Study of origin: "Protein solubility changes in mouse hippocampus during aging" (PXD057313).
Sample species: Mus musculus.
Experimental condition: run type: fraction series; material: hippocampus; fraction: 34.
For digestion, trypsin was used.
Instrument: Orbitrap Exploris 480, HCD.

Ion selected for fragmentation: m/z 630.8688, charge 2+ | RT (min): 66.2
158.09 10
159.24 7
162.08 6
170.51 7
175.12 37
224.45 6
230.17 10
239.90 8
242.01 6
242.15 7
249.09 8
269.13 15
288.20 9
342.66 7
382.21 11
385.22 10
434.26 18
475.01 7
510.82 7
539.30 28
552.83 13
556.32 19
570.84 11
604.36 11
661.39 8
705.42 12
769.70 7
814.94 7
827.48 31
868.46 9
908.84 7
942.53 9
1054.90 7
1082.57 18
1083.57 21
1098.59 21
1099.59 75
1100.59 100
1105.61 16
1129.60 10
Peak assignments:
- 175.12: y(1)+
- 288.20: y(2)+
- 556.32: y(5)+
- 827.48: y(8)+
- 434.26: b(1)+
- 604.36: b(3)+
- 705.42: b(4)+
- 158.09: y(1)-NH3+
- 385.22: y(3)-NH3+
- 539.30: y(5)-NH3+
- 269.13: int(PGN)
- 382.21: int(PGNL)
Likeliest peptide: (+304.21)-ELGTPGNLR - near certain, 99%
Molecular formula: C48[13C]7H94N14[15N]2O17
Precursor mass error: +5.7 ppm
Matched intensity: 33%
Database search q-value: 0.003